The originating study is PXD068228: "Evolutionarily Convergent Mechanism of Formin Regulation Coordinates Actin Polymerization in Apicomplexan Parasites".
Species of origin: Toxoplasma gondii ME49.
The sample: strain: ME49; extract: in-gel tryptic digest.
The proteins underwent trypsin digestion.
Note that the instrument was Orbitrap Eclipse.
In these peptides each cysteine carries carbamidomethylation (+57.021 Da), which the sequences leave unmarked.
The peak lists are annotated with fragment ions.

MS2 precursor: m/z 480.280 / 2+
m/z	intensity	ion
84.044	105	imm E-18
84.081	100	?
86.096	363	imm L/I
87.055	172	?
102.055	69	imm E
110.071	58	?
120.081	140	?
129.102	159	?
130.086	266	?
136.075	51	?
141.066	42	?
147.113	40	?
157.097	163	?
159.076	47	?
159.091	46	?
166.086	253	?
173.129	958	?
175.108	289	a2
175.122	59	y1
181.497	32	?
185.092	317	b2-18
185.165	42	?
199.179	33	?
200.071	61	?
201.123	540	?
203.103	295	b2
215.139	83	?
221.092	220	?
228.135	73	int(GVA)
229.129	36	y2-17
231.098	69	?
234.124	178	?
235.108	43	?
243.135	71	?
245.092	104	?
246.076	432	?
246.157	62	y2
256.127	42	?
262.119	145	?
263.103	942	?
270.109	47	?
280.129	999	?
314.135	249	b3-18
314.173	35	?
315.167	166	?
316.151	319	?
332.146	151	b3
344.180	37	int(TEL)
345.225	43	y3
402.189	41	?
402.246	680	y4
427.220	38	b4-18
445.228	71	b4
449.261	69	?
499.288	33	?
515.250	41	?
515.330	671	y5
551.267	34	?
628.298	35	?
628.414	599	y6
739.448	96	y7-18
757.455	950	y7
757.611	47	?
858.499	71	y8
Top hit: TTELLGVAR 99%
Modifications: none | Monoisotopic mass: 958.5447 Da | Explained intensity: 42% | Protein match: XPA binding protein 2 family protein (TGME49_305240, A0A125YX83) | Taxon: Toxoplasma gondii | Measured neutral mass: 958.545 Da